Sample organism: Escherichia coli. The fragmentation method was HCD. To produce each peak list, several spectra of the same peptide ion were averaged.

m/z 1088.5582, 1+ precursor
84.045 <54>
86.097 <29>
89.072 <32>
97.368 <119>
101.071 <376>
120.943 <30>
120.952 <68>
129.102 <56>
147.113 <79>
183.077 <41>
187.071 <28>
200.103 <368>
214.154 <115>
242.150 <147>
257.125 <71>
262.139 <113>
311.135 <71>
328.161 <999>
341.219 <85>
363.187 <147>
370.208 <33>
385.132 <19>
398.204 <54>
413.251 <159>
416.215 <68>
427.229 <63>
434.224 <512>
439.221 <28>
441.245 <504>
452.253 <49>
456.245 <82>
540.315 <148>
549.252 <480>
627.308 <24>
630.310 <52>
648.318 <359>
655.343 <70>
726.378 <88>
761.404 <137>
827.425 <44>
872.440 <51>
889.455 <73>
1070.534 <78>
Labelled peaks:
imm. Q-NH3	84.045
imm. L/I	86.097
imm. Q	101.071
y(1)-H2O	129.102
y(1)	147.113
int. DA	187.071
b(2)	200.103
int. QI-CO	214.154
int. QI	242.150
int. QQ	257.125
y(2)	262.139
b(3)	328.161
int. QIV	341.219
y(3)	363.187
int. QQI	370.208
a(4)	413.251
y(4)-H2O	416.215
y(4)	434.224
b(4)	441.245
int. QIVD	456.245
b(5)	540.315
y(5)	549.252
y(6)-H2O	630.310
y(6)	648.318
b(6)	655.343
b(7)	726.378
y(7)	761.404
b(8)	827.425
y(8)-NH3	872.440
y(8)	889.455
Best hit: AQQIVDATDK
Estimated confidence: 99%
Theoretical neutral mass: 1087.5510 Da
Protein: Transaldolase B (talB, P0A870)
Order taken from the database: A1-Q2